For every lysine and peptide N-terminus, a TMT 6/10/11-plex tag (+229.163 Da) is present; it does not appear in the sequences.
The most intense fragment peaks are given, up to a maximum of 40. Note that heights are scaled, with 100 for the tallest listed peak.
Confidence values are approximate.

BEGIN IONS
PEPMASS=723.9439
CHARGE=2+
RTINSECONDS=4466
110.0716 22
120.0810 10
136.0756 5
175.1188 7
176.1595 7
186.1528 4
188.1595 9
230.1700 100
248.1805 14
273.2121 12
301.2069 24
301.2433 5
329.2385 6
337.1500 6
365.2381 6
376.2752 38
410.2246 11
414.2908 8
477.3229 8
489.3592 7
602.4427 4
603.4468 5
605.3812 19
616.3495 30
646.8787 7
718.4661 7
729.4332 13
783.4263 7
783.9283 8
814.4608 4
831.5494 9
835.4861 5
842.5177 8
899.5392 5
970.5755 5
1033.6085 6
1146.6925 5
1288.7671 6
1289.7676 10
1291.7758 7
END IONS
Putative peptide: ALSDLIGATK
Chance of being right: 99%
Modifications: only the fixed ones | Mass error: -8.8 ppm | Bond coverage: 8 of 9 | Protein's organism: Equus caballus | Neutral mass: 1445.873 Da | Stretches of unproven order: S3-D4
Fragment assignments:
  230.1700 whole tag
  273.2121 a1+
  301.2069 b1+
  376.2752 y1+
  414.2908 b2+
  477.3229 y2+
  605.3812 y4+
  616.3495 b4+
  718.4661 y5+
  729.4332 b5+
  831.5494 y6+
  842.5177 b6+
  899.5392 b7+
  970.5755 b8+
  1033.6085 y8+
  1146.6925 y9+

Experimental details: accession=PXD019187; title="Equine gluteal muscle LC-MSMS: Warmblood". Organism: Equus caballus. Sample details: strain: Warmblood; material: gluteus medius muscle; mixed groups: myofibrillar myopathy and control horses in one TMT10 set; extract: RIPA buffer protein extract, tryptic peptides. The digesting enzyme was trypsin. Acquisition instrument: Q Exactive HF.